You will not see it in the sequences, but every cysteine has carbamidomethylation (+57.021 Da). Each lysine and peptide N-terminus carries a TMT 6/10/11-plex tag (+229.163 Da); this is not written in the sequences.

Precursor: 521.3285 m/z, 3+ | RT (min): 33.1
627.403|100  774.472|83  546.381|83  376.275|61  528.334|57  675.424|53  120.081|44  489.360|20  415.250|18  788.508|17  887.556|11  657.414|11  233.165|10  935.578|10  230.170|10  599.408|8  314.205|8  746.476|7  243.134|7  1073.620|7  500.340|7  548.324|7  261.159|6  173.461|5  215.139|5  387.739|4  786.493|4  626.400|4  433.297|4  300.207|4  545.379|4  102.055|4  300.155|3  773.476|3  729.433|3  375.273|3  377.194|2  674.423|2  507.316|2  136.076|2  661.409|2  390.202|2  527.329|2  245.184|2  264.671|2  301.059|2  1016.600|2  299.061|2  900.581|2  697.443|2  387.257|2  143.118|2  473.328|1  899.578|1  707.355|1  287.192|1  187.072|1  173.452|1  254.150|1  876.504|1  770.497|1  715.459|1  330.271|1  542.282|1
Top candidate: GQLVFLEGLK
Est. probability: 99%
Modified residues: only the fixed ones
Formula: C68[13C]8H126N14[15N]2O18
Calculated monoisotopic mass: 1560.9645 Da
Precursor error: -0.5 ppm
Explained intensity: 88%
Bond coverage: 9 of 9
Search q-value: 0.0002
Source protein: Elongator complex protein 6 (ELP6, Q0PNE2)
Taxon: Homo sapiens
Stretches of unproven order: none
Assigned peaks: b4 = 627.403, b5 = 774.472, y3 = 546.381, y1 = 376.275, b3 = 528.334, y4 = 675.424, F immonium = 120.081, y2 = 489.360, b2 = 415.250, y5 = 788.508, b6 = 887.556, y4-18 = 657.414, FL-28 internal = 233.165, y6 = 935.578, whole tag = 230.170, a4 = 599.408, a5 = 746.476, LE internal = 243.134, b8 = 1073.620, a3 = 500.340, FL internal = 261.159, LE-28 internal = 215.139, E immonium = 102.055, LEG internal = 300.155, FLE internal = 390.202, y2^2+ = 245.184, b7 = 1016.600, a2 = 387.257, b1 = 287.192, EG internal = 187.072, y5-18 = 770.497

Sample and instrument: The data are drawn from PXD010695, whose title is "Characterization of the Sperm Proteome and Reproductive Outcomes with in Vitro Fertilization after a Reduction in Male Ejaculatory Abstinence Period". Species: Homo sapiens. Sample conditions: material: sperm from semen; clinical group: normal. Peptides were produced with trypsin as the protease. Which instrument and fragmentation? Orbitrap Fusion and HCD.